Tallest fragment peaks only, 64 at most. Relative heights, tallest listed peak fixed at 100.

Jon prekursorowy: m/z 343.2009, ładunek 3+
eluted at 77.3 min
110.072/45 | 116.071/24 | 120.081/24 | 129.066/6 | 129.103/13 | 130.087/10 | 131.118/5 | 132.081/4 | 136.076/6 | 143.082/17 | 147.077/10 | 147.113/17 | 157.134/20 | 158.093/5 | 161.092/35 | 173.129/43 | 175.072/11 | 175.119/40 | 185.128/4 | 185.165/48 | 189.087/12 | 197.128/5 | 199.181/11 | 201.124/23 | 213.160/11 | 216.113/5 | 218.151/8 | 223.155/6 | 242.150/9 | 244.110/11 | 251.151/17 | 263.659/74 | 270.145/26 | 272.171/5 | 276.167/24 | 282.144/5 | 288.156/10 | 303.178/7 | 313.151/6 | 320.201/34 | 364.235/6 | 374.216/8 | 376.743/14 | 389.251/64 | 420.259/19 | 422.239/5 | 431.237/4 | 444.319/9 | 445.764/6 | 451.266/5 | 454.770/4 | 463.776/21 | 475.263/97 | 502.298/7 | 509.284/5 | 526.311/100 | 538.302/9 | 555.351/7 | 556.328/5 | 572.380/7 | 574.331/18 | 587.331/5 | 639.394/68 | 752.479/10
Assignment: TSSLLHLTR
Confidence in the match: 99%
Monoisotopic mass: 1026.5822 Da; Mass error: -1.3 ppm; Matched intensity: 61%; Backbone bonds with an ion: 8 of 8; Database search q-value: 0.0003; Organism: Gallus gallus; Residues whose order the peaks leave open: none
Matched peaks:
ion	m/z
y(4)	526.311
y(4)(2+)	263.659
y(5)	639.394
y(3)	389.251
immonium H	110.072
int. SL-CO	173.129
y(1)	175.119
a(2)	161.092
y(5)(2+)	320.201
int. SSL-H2O	270.145
y(2)	276.167
int. SL	201.124
y(8)(2+)	463.776
y(7)(2+)	420.259
int. LH	251.151
y(6)(2+)	376.743
b(2)	189.087
int. SS	175.072
y(6)	752.479
int. SSL	288.156
int. SS-CO	147.077
int. LH-CO	223.155
int. LLH	364.235
y(1)-NH3	158.093
int. SLLH	451.266
y(4)-NH3	509.284
y(8)-H2O(2+)	454.770

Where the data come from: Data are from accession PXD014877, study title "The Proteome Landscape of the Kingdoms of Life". Sample details: organism: Gallus gallus; fraction: high-pH fraction 7. The proteins had been digested by trypsin. The peptide ions were fragmented by HCD; the mass spectrometer was Q Exactive.